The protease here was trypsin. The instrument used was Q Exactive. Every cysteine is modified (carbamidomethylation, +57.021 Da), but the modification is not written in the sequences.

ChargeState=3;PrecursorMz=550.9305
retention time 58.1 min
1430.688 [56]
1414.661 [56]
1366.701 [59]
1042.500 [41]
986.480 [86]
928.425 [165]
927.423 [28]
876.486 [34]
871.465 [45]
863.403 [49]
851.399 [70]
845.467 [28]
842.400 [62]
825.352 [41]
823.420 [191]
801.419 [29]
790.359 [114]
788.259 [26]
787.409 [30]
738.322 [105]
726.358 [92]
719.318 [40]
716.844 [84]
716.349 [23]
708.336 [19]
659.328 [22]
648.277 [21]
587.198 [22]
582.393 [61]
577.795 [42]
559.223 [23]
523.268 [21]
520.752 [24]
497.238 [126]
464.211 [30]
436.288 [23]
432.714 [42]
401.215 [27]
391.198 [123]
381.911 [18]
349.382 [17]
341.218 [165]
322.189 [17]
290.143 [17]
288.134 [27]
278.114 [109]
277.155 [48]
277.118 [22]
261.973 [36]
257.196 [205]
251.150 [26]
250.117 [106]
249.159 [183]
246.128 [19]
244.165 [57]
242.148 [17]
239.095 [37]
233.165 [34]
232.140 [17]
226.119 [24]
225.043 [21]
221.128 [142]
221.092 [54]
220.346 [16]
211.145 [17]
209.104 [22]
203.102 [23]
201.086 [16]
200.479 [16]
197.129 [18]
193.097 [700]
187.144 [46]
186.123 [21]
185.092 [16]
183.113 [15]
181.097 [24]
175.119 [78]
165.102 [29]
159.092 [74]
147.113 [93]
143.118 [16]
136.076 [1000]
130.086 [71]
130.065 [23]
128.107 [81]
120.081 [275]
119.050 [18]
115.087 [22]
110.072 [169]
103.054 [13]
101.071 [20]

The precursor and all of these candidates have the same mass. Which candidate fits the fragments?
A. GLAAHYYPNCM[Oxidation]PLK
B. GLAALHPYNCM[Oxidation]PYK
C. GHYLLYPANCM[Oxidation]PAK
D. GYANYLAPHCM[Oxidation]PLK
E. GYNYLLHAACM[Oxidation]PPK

(E)
In terms of matched b and y ions, the counts are 2 for A, 2 for B, 1 for C, 3 for D and 11 for E.

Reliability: confident, 99%
Fragment matches:
110.072: imm. H
130.086: y1-NH3
136.076: imm. Y
147.113: y1
193.097: a2
209.104: internal HA
221.092: b2
244.165: y2
249.159: internal YL-CO
250.117: internal YN-CO
251.150: internal LH
277.155: internal YL
278.114: internal YN
322.189: internal LHA
341.218: y3
391.198: internal NYL
464.211: y8++
520.752: y9++
648.277: y5
719.318: y6
726.358: y7-CH4SO
790.359: y7
927.423: y8
986.480: b9-NH3
1430.688: y12